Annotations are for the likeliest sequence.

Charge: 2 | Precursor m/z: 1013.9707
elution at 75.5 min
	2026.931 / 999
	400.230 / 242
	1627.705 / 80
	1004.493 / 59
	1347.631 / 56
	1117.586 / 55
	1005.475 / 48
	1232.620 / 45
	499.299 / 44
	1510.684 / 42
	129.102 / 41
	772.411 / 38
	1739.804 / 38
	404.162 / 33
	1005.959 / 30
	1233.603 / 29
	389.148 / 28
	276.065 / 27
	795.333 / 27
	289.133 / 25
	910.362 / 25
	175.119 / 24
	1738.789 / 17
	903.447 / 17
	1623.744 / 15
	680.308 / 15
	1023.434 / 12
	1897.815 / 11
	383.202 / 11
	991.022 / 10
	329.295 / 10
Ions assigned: 175.119 = y(1), 400.230 = y(3), 499.299 = y(4), 772.411 = y(6), 903.447 = y(7), 1004.493 = y(8), 1117.586 = y(9), 1232.620 = y(10), 1347.631 = y(11), 1510.684 = y(12), 1738.789 = y(14), 289.133 = b(2), 404.162 = b(3), 680.308 = b(5), 795.333 = b(6), 910.362 = b(7), 1023.434 = b(8), 1627.705 = b(13), 383.202 = y(3)-NH3, 1005.475 = parent-NH3++, 2026.931 = parent, 276.065 = C[Carbamidomethyl]D internal, 389.148 = C[Carbamidomethyl]DL internal
Suggested sequence: KC[Carbamidomethyl]DLYDDLTMC[Carbamidomethyl]IVPQR 99%
Calculated mass: 2025.9322 Da
Precursor mass error: -2.6 ppm
Cleavages seen: 12 of 15
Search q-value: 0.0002
From protein: MIP05510p (CG12973, Q9VP43)
Residues: 83-98
Precursor neutral mass: 2025.927 Da
Order not shown by the fragments: K1-C2, C11-I12, P14-Q15

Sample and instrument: Sample species: Drosophila melanogaster. Proteomic analysis of sperm isolated from seminal vesicles of Drosophila melanogaster males to expand the sperm proteome. Sperm came from 7-day-old virgin and mated males, about 300 males pooled per replicate, with two biological replicates per condition planned. Recorded for this sample: strain: w1118; material: sperm from seminal vesicles; time: 7 days old; medium: cornmeal medium. Peptides were produced with trypsin as the protease. These spectra were measured on Q Exactive.